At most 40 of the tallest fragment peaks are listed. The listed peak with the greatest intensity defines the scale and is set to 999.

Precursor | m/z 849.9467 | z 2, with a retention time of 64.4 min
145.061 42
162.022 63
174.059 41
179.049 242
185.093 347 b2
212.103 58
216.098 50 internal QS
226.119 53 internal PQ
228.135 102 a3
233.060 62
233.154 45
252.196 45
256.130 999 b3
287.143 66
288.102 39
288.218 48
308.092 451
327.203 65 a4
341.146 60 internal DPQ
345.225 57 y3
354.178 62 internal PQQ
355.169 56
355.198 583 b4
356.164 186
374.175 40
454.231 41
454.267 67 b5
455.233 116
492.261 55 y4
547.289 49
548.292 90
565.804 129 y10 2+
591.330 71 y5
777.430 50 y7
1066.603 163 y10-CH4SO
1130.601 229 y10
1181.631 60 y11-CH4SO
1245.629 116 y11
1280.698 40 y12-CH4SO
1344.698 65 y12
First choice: (+42.01)-AAAVVDPQQSVVM(+15.99)RVA (near certain)
Modifications: acetylation on the N-terminus and oxidation on M13
Theoretical neutral mass: 1697.8771 Da
Mass error: +1.1 ppm
Intensity explained: 66%
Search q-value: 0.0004
Species: Mus musculus
Neutral mass: 1697.879 Da
Order taken from the database: A1-A2, P7-Q9, S10-V11, R14-A16

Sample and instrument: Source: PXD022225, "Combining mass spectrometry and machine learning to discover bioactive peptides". Sample from Mus musculus. Peptides analyzed as is, no protease digest. Which fragmentation method? HCD.